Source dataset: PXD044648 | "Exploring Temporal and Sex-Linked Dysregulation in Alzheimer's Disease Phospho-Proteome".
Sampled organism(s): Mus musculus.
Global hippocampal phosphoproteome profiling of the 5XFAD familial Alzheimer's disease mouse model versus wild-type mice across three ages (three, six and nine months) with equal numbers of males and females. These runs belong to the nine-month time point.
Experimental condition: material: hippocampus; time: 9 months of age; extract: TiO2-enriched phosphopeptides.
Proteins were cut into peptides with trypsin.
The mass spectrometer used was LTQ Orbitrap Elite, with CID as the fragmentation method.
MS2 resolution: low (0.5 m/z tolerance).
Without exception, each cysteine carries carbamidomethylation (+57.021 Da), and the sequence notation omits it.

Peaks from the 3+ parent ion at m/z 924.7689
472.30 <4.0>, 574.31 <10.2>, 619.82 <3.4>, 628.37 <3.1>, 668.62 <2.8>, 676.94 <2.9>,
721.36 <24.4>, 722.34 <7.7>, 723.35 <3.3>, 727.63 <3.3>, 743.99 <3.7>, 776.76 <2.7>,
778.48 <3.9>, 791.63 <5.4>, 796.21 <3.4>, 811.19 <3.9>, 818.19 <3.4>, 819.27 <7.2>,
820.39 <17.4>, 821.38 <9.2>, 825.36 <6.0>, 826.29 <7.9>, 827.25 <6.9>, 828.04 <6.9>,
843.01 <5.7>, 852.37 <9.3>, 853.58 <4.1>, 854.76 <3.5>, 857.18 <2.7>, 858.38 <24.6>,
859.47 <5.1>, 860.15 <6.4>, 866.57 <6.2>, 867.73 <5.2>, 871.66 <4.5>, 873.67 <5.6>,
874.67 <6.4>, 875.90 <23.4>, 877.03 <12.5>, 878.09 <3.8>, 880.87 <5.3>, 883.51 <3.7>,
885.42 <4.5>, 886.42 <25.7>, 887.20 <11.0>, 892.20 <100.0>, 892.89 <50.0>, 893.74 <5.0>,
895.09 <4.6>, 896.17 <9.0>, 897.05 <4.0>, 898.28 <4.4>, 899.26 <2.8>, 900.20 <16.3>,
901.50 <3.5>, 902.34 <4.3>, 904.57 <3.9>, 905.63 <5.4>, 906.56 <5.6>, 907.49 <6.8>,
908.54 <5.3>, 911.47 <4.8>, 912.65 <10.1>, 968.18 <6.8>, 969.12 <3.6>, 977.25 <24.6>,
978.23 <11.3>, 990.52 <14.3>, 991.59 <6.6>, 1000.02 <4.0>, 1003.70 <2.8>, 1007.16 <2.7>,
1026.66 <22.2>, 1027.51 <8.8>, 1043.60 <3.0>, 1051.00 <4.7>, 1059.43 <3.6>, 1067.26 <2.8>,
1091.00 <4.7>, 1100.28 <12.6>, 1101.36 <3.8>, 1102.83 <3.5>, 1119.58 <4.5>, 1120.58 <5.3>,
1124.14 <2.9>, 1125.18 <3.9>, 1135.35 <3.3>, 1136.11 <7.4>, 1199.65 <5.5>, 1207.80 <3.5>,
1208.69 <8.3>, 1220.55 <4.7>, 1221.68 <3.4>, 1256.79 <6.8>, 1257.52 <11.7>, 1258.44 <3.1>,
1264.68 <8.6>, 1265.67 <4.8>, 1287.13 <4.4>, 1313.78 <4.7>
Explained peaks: y5 at 574.31; y6 at 721.36; y6+i at 722.34; b14-H3PO4^2 at 778.48; y7 at 820.39; y7+i at 821.38; b15-H3PO4^2 at 843.01; y22^3 at 858.38; p-H3PO4^3 at 892.20; y23^3 at 896.17; b17^2 or b18-H3PO4^2 at 977.25; y9 at 990.52; y9+i at 991.59; b18^2 at 1026.66; b19^2 at 1100.28; y10 at 1119.58; y11 at 1220.55; b22^2 at 1257.52; b23-H3PO4^2 at 1264.68
Match: SLPELDRDKS(ph)DSETEGLVFAQDLK, 55%; else SLPELDRDKSDS(ph)ETEGLVFAQDLK, 25%; else S(ph)LPELDRDKSDSETEGLVFAQDLK, 20%
The fragments leave the site open.
Neutral mass: 2771.285 Da